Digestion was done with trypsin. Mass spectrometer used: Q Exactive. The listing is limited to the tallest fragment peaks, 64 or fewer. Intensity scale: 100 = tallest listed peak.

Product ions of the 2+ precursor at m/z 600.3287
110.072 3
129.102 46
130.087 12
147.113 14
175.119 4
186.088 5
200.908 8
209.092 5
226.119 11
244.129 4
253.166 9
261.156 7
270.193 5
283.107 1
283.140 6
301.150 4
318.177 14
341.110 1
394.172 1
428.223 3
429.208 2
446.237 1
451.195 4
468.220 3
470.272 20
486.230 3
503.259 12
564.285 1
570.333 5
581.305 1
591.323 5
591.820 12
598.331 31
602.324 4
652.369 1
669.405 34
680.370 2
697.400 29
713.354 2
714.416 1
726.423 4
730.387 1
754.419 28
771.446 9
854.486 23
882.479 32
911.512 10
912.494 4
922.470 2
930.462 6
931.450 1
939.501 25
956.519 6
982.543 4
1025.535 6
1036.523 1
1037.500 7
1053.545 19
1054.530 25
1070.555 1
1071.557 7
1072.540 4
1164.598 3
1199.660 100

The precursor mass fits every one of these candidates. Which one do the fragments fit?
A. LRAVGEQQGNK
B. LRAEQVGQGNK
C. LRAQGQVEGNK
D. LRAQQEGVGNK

The answer is B. For the b and y ions, the match counts are 10 for A, 16 for B, 8 for C and 8 for D.

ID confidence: firm, 99%
Identified fragments:
129.102	y1-H2O+
669.405	a6+
882.479	b8+
598.331	b5+
697.400	b6+
754.419	b7+
939.501	b9+
854.486	a8+
470.272	b4+
1053.545	b10+
147.113	y1+
318.177	y3+
503.259	y5+
130.087	y1-NH3+
591.820	p-NH3++
911.512	a9+
253.166	b2-NH3+
261.156	y2+
930.462	y9+
186.088	internal GQ
591.323	p-H2O++
570.333	a5+
270.193	b2+
602.324	y6+
244.129	y2-NH3+
726.423	a7+
301.150	y3-NH3+
428.223	y4-H2O+
486.230	y5-NH3+
922.470	b9-NH3+
680.370	b6-NH3+
429.208	y4-NH3+
713.354	y7-NH3+
1036.523	b10-NH3+
446.237	y4+
730.387	y7+
581.305	b5-NH3+